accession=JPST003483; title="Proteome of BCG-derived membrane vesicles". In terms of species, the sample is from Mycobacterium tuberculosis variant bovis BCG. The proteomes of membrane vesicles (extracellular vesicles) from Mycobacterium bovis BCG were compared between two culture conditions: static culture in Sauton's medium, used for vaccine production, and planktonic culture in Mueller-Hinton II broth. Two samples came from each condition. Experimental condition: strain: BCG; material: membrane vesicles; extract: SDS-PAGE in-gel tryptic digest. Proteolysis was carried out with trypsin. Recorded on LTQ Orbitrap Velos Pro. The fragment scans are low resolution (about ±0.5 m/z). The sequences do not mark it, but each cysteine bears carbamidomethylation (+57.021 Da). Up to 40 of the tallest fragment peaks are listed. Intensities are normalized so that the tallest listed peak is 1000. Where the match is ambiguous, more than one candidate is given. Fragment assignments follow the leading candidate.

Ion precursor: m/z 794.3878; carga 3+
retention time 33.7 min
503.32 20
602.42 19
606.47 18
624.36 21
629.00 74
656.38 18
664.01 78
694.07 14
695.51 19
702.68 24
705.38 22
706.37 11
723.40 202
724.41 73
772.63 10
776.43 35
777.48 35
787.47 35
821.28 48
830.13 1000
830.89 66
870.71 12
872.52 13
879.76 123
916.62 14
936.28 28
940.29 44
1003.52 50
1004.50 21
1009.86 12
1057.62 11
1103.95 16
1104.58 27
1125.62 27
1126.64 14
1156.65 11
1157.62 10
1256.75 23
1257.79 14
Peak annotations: 503.32 [y4] | 787.47 [y7] | 1003.52 [y9] | 1256.75 [y12] | 629.00 [y12(2+)] | 702.68 [y13(2+)] | 830.13 [y16(2+)] | 879.76 [y17(2+)] | 936.28 [y18(2+)] | 624.36 [b5] | 723.40 [b6] | 1125.62 [b10] | 940.29 [b18(2+)] | 705.38 [b6-18] | 706.37 [b6-18 iso1] | 1004.50 [y9 iso1] | 1126.64 [b10 iso1] | 1257.79 [y12 iso1]
Ranking: {"EYAFLVPSAM[Oxidation]PGVSEGQVDNVR": 0.99}
Intensity explained: 76%
Protein's organism: Mycobacterium tuberculosis
Order not shown by the fragments: E1-F4, P7-A9, P11-V13, S14-E15, G16-V18, D19-R22